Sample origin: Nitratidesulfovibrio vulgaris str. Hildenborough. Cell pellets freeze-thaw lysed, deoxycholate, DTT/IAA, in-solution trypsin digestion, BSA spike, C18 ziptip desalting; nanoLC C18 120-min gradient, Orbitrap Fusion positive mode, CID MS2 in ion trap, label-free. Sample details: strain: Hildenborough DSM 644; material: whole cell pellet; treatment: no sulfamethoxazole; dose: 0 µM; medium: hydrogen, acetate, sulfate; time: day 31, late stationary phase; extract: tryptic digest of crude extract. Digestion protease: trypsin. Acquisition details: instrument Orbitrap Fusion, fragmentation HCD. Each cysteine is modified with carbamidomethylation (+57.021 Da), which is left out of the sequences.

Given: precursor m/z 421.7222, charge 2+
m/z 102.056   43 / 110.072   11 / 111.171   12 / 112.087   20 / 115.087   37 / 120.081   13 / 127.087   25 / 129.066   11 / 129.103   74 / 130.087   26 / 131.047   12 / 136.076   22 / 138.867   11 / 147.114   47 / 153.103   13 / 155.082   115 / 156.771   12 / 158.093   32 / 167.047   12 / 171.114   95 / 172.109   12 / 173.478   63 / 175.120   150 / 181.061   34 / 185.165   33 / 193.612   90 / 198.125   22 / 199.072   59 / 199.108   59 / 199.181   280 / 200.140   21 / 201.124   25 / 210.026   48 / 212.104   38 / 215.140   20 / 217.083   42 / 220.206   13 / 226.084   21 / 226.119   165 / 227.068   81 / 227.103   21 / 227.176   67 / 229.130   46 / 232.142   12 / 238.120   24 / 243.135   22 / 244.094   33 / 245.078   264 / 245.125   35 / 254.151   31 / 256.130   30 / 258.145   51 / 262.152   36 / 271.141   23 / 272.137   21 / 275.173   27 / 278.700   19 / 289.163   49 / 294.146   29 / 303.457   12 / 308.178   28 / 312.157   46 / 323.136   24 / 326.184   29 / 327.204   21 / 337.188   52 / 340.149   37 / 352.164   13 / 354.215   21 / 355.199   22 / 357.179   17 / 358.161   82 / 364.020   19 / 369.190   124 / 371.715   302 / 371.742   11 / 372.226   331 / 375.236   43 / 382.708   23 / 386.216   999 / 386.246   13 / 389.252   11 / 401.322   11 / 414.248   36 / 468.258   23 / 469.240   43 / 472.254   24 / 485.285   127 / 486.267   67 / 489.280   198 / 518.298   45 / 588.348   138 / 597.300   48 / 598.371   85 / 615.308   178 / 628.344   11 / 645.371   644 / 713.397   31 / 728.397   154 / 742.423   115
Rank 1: EDLVPGGR [99%]
Modifications: none
Formula: C35H59N11O13
Mass error: +0.6 ppm
Matched intensity: 34%
Cleavages seen: 7 of 7
Taxon: Nitratidesulfovibrio vulgaris
Order not fixed by the main ion series: none
Matched peaks:
y1	175.120
y2	232.142
y3	289.163
y4	386.216
y4²⁺	193.612
y5	485.285
y6	598.371
y7	713.397
b2	245.078
b3	358.161
y1-NH3	158.093
y3-NH3	272.137
y4-NH3	369.190
y5-NH3	468.258
b2-H2O	227.068
b3-H2O	340.149
a1	102.056
a2	217.083
internal-PGG	212.104
internal-VPG	254.151
imm R-NH3	112.087